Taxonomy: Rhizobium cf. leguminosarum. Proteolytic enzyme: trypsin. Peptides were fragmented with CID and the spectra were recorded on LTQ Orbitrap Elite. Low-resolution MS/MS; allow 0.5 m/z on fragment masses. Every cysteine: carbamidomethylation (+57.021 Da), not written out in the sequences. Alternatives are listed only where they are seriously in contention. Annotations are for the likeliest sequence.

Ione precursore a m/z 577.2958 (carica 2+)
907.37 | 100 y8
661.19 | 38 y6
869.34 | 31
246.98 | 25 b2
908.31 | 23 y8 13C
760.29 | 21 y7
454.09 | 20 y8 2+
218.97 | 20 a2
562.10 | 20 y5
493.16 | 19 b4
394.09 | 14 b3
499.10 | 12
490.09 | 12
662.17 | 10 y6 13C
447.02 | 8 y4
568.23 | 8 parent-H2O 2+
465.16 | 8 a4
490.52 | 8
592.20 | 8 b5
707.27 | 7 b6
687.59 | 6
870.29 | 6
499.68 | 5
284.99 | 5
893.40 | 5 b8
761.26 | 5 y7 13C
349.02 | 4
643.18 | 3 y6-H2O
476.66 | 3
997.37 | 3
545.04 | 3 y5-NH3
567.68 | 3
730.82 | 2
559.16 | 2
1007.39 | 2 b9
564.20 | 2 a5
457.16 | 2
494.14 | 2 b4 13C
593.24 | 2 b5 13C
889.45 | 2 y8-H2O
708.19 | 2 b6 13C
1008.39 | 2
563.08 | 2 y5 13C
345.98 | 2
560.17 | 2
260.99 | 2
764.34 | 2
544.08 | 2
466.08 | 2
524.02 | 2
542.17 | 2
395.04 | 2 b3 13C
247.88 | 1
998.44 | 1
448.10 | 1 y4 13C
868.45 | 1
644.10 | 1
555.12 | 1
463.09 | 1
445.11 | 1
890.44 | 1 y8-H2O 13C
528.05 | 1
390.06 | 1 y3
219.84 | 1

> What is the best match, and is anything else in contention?
1) FVFVVDGENK | near certain

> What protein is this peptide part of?
Efflux transporter periplasmic adaptor subunit (A4A59_02770, A0A154IGW7, Rhizobium leguminosarum), residues 333 to 342; it is shared, with other genes numbering 16.

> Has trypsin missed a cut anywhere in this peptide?
None.

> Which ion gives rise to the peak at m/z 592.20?
m/z 592.20 is b5: the first 5 residues (FVFVV), charge 1+.